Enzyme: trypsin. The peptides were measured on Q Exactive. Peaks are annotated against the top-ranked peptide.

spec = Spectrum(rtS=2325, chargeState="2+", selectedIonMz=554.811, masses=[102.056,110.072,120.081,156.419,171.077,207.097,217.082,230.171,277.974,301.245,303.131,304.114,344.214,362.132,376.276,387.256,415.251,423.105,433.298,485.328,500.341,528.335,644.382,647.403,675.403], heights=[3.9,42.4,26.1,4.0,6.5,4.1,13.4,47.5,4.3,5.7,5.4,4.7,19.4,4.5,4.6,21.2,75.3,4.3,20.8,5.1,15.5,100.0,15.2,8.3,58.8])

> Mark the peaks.
120.081 = imm F, 207.097 = y2, 230.171 = intact tag, 303.131 = y3-H2O, 304.114 = y3-NH3, 344.214 = b1, 387.256 = a2, 415.251 = b2, 500.341 = a3, 528.335 = b3, 675.403 = b4

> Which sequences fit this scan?
(tmt)-NAIFINTS (very likely)